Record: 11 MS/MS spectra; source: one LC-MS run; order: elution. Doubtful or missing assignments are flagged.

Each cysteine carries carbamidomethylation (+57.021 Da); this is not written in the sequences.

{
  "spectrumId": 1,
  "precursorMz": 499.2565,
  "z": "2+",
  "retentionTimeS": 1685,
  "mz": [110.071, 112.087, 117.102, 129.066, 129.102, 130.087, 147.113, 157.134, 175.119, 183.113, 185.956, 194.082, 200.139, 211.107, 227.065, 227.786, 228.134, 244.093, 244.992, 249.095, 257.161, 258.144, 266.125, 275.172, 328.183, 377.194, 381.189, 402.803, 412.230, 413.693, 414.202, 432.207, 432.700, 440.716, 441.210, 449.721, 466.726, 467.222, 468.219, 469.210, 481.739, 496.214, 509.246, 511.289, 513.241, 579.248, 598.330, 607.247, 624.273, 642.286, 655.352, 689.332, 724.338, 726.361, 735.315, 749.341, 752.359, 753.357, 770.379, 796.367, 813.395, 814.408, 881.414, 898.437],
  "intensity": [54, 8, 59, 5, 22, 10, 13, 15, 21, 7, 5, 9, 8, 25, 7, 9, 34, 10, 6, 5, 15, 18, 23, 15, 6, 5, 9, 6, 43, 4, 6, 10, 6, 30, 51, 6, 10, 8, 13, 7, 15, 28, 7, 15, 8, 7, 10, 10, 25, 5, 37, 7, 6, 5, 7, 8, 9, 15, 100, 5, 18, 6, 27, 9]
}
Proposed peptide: VQN[Deamidated]GSVHQK
Conf.: 99%
Other contenders: n/a
PTMs: deamidation on N3
Formula: C41H68N14O15
Cleavages seen: 7 of 8
Peak annotations: H immonium at 110.071; y(1)-H2O at 129.102; y(1)-NH3 at 130.087; y(1) at 147.113; a(2) at 200.139; b(2)-NH3 at 211.107; b(2) at 228.134; QN[Deamidated] internal at 244.093; y(2)-H2O at 257.161; y(2)-NH3 at 258.144; HQ internal at 266.125; y(2) at 275.172; y(6)²⁺ at 328.183; GSVH internal at 381.189; y(3) at 412.230; y(8)-H2O²⁺ at 440.716; y(8)-NH3²⁺ at 441.210; y(8)²⁺ at 449.721; y(5) at 598.330; y(6) at 655.352; y(7)-NH3 at 753.357; y(7) at 770.379; y(8)-NH3 at 881.414; y(8) at 898.437

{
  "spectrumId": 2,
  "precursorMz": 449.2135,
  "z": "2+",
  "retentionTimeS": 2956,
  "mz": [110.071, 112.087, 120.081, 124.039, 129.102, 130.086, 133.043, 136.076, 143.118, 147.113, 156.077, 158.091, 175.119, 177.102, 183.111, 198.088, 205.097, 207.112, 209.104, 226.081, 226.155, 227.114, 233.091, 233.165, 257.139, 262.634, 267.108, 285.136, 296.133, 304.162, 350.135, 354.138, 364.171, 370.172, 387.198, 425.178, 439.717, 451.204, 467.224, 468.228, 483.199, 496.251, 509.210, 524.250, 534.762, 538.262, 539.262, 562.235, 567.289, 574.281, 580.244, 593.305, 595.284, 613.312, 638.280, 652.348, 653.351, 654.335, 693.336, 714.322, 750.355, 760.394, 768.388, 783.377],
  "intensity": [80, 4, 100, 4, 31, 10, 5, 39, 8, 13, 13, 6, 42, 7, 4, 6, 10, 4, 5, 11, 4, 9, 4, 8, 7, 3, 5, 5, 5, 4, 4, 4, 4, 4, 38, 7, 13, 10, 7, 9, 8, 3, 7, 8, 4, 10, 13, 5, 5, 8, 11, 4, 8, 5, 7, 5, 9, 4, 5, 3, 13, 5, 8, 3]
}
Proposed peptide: FGLESHAH
Conf.: 98%
Other contenders: n/a
PTMs: none
Formula: C40H56N12O12
Cleavages seen: 7 of 7
Peak annotations: H immonium at 110.071; F immonium at 120.081; y(1) at 156.077; a(2) at 177.102; b(2) at 205.097; y(2)-H2O at 209.104; y(2) at 227.114; SHA internal at 296.133; ESH internal at 354.138; y(3) at 364.171; ESHA internal at 425.178; y(4) at 451.204; LESH internal at 467.224; y(5)-H2O at 562.235; y(5) at 580.244; y(6) at 693.336; y(7) at 750.355

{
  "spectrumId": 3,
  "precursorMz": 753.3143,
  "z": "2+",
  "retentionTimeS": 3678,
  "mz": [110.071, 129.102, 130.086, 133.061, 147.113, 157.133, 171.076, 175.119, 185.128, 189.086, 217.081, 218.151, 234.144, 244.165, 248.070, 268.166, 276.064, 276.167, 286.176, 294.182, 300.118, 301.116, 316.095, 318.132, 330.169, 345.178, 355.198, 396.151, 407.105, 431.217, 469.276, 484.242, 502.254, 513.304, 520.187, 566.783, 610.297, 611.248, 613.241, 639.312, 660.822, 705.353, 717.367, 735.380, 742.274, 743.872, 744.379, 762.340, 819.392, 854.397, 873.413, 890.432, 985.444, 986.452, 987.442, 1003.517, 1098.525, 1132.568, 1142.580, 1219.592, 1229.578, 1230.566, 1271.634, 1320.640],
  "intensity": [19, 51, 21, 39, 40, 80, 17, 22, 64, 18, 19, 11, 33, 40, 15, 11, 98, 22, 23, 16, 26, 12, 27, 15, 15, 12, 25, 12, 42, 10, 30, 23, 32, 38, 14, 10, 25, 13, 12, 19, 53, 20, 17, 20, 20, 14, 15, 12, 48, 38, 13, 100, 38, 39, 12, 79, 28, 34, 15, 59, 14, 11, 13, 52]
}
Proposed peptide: DCMLMSQHEEPK at M+1
Conf.: 99%
Other contenders: n/a
PTMs: only the fixed ones
Formula: C60H97N17O22S3
Cleavages seen: 8 of 11
Peak annotations: H immonium at 110.071; y(1)-H2O at 129.102; y(1)-NH3 at 130.086; y(1) at 147.113; y(2) at 244.165; a(2) at 248.070; b(2) at 276.064; y(3)-H2O at 355.198; HEE internal at 396.151; b(3) at 407.105; y(4)-H2O at 484.242; y(4) at 502.254; b(4) at 520.187; y(5) at 639.312; y(7) at 854.397; y(8) at 985.444; y(8) isotope at 986.452; y(9) at 1098.525; y(10) at 1229.578

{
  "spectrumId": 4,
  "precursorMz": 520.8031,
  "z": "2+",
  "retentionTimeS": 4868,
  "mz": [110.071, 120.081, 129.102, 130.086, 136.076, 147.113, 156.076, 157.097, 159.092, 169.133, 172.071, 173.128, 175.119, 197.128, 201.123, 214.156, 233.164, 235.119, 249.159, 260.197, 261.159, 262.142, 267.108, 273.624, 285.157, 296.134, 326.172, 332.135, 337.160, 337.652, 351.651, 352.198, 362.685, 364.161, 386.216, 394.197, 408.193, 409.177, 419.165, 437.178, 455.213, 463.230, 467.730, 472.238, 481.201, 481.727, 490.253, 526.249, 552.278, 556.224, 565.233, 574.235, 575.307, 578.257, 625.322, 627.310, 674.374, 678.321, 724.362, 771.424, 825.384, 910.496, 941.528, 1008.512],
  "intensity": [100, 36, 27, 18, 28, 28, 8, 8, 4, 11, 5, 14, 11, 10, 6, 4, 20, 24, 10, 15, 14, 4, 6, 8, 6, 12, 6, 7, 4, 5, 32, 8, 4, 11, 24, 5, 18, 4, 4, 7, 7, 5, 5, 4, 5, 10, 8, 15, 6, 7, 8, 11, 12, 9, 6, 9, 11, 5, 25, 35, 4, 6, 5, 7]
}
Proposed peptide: VGLPVEEAVK
Conf.: 99%
Other contenders: n/a
PTMs: none
Formula: C47H81N11O15
Cleavages seen: 6 of 9
Peak annotations: a(2) at 129.102; y(1)-NH3 at 130.086; y(1) at 147.113; b(2) at 157.097; PVE internal at 326.172; y(7)²⁺ at 386.216; PVEE internal at 455.213; PVEEA internal at 526.249; y(5) at 575.307; PVEEAV internal at 625.322; y(6) at 674.374; y(7) at 771.424; y(9) at 941.528

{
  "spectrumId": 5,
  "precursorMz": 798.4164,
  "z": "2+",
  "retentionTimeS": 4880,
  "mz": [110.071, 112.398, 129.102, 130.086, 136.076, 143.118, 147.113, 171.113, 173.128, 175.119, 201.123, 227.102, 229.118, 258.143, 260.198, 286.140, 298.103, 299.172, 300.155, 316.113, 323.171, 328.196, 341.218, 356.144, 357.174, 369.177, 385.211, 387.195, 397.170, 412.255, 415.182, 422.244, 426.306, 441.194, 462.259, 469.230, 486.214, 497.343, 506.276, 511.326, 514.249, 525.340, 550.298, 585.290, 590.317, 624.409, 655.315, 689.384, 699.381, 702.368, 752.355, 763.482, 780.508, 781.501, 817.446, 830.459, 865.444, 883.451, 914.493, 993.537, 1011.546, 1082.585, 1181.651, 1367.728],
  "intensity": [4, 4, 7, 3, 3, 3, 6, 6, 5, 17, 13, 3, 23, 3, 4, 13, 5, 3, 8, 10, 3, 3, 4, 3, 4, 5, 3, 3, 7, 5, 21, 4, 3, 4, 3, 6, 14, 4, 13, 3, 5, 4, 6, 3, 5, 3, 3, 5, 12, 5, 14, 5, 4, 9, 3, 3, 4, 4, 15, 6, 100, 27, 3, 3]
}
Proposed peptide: VEADVAPPQVQSDLK
Conf.: 75%
Other contenders: other, 25%
Peak annotations: y(1)-H2O at 129.102; y(1)-NH3 at 130.086; VA-CO internal at 143.118; y(1) at 147.113; VA internal at 171.113; a(2) at 201.123; b(2) at 229.118; y(2) at 260.198; ADV internal at 286.140; EAD-H2O internal at 298.103; b(3) at 300.155; EAD internal at 316.113; PPQ internal at 323.171; ADVA internal at 357.174; b(4)-H2O at 397.170; b(4) at 415.182; y(4) at 462.259; y(9)²⁺ at 506.276; b(5) at 514.249; PPQVQ internal at 550.298; b(6) at 585.290; y(5) at 590.317; y(6) at 689.384; y(7) at 817.446; y(8) at 914.493; y(9)-H2O at 993.537; y(9) at 1011.546; y(10) at 1082.585; y(11) at 1181.651; y(13) at 1367.728

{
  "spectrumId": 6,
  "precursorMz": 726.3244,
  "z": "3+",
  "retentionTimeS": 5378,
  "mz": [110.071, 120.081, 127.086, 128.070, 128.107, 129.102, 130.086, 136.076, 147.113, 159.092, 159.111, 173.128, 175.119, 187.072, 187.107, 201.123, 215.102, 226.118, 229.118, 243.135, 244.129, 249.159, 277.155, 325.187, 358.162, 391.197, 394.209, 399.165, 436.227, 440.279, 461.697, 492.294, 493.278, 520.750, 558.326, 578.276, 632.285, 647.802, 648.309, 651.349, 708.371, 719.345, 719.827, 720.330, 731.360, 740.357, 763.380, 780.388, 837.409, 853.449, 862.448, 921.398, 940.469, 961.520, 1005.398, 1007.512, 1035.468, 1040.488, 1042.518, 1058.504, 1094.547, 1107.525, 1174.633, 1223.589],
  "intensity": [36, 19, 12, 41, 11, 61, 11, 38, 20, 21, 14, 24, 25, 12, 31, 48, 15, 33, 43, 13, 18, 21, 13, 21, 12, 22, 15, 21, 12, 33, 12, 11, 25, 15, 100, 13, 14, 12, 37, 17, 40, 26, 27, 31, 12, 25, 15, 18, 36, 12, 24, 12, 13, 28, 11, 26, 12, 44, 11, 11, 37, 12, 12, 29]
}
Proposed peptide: DKYMAEPWDPSHAPDNFR at M+1
Conf.: 90%
Other contenders: n/a
PTMs: none
Formula: C97H134N26O30S
Cleavages seen: 7 of 17
Peak annotations: H immonium at 110.071; F immonium at 120.081; Y immonium at 136.076; W immonium at 159.092; y(1) at 175.119; b(2)-H2O at 226.118; b(2) at 244.129; PWD internal at 399.165; y(3) at 436.227; y(9)²⁺ at 520.750; y(5) at 648.309; y(6) at 719.345; y(12)²⁺ at 719.827; y(12)²⁺ isotope at 720.330; y(9) at 1040.488

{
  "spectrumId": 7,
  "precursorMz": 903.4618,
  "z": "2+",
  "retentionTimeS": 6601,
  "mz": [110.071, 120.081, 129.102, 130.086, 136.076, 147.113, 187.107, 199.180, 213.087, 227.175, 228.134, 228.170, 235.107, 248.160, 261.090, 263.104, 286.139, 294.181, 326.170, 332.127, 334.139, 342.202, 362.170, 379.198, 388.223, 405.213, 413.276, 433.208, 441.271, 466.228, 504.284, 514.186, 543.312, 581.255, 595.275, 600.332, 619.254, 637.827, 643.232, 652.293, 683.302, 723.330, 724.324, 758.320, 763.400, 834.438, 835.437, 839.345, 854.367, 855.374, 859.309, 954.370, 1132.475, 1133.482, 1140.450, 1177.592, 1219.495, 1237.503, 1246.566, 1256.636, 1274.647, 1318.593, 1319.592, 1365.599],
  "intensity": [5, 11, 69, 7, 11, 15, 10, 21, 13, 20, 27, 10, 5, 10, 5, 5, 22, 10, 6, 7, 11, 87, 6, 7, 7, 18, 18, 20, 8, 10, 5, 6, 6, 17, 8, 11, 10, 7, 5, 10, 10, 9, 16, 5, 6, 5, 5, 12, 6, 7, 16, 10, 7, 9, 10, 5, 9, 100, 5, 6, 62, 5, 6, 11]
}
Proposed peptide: VADFVPSEESDLVGTLK
Conf.: 90%
Other contenders: n/a
PTMs: none
Formula: C80H128N18O29
Cleavages seen: 5 of 16
Peak annotations: F immonium at 120.081; y(1)-H2O at 129.102; y(1)-NH3 at 130.086; y(1) at 147.113; b(3) at 286.139; a(4) at 405.213; b(4) at 433.208; y(12)²⁺ at 637.827; y(11) at 1177.592; y(12)-H2O at 1256.636; y(12) at 1274.647

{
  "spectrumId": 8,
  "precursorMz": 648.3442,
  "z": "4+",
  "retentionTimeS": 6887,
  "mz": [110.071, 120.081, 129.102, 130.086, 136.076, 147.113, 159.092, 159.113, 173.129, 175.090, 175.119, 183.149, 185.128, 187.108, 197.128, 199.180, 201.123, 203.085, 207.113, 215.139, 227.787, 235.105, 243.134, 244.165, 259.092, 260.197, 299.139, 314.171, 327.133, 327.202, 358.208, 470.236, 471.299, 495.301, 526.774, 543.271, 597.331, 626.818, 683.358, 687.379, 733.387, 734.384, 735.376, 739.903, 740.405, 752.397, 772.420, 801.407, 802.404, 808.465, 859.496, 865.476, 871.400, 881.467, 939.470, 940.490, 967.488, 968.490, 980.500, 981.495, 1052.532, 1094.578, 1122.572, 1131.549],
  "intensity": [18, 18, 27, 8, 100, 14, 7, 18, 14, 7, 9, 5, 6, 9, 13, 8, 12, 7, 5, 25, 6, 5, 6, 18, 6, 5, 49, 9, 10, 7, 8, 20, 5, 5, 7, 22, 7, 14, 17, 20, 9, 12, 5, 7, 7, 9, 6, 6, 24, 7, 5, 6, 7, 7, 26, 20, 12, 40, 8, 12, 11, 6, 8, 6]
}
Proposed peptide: EIEELKQELILAEIHN[Deamidated]GVEQVR
Conf.: 90%
Other contenders: n/a
PTMs: deamidation on N16
Formula: C113H188N30O39
Cleavages seen: 10 of 21
Peak annotations: H immonium at 110.071; y(1) at 175.119; a(2) at 215.139; b(2) at 243.134; LAE internal at 314.171; y(8)²⁺ at 470.236; y(9)²⁺ at 526.774; y(11)²⁺ at 626.818; y(12)²⁺ at 683.358; y(6) at 687.379; y(13)²⁺ at 739.903; y(19)³⁺ at 740.405; y(7) at 802.404; y(8) at 939.470; b(8)-H2O at 981.495; b(9)-H2O at 1094.578

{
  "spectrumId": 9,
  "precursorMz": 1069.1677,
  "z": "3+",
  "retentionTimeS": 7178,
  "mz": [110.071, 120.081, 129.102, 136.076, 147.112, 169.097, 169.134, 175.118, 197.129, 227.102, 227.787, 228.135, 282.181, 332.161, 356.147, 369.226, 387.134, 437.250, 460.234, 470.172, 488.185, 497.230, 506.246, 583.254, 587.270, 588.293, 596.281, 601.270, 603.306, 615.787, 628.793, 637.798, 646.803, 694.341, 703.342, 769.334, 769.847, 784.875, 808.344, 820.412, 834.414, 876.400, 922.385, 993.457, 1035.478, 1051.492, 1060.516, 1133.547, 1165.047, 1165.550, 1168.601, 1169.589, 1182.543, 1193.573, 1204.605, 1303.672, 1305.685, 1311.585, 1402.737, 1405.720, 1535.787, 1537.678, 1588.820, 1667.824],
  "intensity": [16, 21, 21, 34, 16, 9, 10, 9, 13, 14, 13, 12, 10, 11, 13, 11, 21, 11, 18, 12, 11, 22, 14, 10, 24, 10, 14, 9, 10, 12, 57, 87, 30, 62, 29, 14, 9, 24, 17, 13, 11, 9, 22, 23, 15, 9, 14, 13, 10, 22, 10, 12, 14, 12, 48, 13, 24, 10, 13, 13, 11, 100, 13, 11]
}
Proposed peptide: RPDHPEFNPTTLYVPEEFLNSCTPGMR at M+1
Conf.: 99%
Other contenders: n/a
PTMs: only the fixed ones
Formula: C141H210N38O44S2
Cleavages seen: 15 of 26
Peak annotations: H immonium at 110.071; F immonium at 120.081; Y immonium at 136.076; VP-CO internal at 169.134; y(1) at 175.118; VP internal at 197.129; PE internal at 227.102; LN internal at 228.135; PEE internal at 356.147; y(4) at 460.234; b(8)²⁺ at 497.230; b(4) at 506.246; y(10)-NH3²⁺ at 583.254; b(10)-H2O²⁺ at 587.270; b(10)²⁺ at 596.281; b(5) at 603.306; b(11)-H2O²⁺ at 637.798; b(11)²⁺ at 646.803; b(12)-H2O²⁺ at 694.341; b(12)²⁺ at 703.342; y(13)²⁺ at 769.334; b(13)²⁺ at 784.875; y(7) at 808.344; b(14)²⁺ at 834.414; y(8) at 922.385; b(8) at 993.457; y(9) at 1035.478; b(19)-NH3²⁺ at 1133.547; y(10) at 1182.543; y(11) at 1311.585; y(13) at 1537.678; b(14) at 1667.824

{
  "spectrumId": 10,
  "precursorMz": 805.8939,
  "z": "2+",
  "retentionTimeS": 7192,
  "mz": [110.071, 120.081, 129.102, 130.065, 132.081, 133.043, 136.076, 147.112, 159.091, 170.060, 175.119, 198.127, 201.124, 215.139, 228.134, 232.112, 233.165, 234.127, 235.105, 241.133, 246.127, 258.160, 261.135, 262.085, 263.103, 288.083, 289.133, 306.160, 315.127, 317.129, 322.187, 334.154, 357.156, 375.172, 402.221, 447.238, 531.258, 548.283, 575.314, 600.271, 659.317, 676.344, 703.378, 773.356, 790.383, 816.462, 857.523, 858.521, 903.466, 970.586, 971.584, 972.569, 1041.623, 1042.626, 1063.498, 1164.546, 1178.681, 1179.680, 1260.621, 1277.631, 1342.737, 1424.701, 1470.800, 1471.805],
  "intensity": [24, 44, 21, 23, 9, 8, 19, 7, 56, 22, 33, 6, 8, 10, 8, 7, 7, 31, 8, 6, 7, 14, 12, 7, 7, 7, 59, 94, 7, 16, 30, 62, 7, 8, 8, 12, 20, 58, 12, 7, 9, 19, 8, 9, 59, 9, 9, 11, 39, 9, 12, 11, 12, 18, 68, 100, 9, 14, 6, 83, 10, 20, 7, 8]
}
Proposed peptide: WFLTCINQPQ[Deamidated]FR
Conf.: 95%
Other contenders: n/a
PTMs: deamidation on Q10
Formula: C75H107N19O19S
Cleavages seen: 10 of 11
Peak annotations: F immonium at 120.081; C(cam) immonium at 133.043; W immonium at 159.091; y(1) at 175.119; LT internal at 215.139; IN internal at 228.134; TC internal at 262.085; a(2) at 306.160; y(2) at 322.187; b(2) at 334.154; LTC-H2O internal at 357.156; LTC internal at 375.172; b(3) at 447.238; y(4)-NH3 at 531.258; b(4) at 548.283; y(5)-NH3 at 659.317; y(5) at 676.344; y(6)-NH3 at 773.356; y(6) at 790.383; y(7) at 903.466; b(8) at 1063.498; y(9) at 1164.546; y(10) at 1277.631; y(11) at 1424.701

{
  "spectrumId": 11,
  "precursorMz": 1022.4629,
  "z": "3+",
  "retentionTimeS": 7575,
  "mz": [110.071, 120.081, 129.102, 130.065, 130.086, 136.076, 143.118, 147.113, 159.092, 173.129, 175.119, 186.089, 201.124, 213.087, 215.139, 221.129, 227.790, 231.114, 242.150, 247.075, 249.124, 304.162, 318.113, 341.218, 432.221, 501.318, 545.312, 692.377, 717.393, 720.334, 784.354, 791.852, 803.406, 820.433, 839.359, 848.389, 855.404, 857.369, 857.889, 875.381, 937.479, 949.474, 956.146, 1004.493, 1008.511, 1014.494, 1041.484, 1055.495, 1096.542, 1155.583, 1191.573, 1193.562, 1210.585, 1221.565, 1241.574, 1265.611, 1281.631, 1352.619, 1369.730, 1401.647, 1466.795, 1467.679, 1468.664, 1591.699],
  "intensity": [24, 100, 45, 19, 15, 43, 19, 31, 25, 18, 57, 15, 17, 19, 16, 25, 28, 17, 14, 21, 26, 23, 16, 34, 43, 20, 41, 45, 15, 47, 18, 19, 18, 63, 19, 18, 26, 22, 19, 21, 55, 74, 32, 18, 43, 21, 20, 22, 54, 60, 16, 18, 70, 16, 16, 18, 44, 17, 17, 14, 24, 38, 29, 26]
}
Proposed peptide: FTLDCTHPVED[Dehydrated]GIMDAANFEQFLQER
Conf.: 25%
Other contenders: FTLDCT[Dehydrated]HPVEDGIMDAANFEQFLQER, 20%; FTLD[Dehydrated]CTHPVEDGIMDAANFEQFLQER, 20%; FTLDCTHPVE[Dehydrated]DGIMDAANFEQFLQER, 15%; other, 20%
Peak annotations, assuming the first: H immonium at 110.071; F immonium at 120.081; y(1) at 175.119; AN internal at 186.089; TL internal at 215.139; a(2) at 221.129; b(2)-H2O at 231.114; LQ internal at 242.150; MD internal at 247.075; b(2) at 249.124; y(2) at 304.162; MDA internal at 318.113; y(3) at 432.221; y(4) at 545.312; y(5) at 692.377; y(6)-NH3 at 803.406; y(6) at 820.433; b(15)²⁺ at 857.369; b(7) at 875.381; y(7) at 949.474; y(8) at 1096.542; y(9)-NH3 at 1193.562; y(9) at 1210.585; y(10) at 1281.631; y(23)²⁺ at 1352.619; b(13) at 1467.679

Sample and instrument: Sample species: Mus musculus. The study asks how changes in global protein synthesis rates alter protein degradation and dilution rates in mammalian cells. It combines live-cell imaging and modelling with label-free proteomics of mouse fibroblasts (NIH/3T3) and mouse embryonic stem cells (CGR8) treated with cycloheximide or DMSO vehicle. Proteins were cut into peptides with trypsin. How were the spectra acquired? On Orbitrap Exploris 480, using HCD.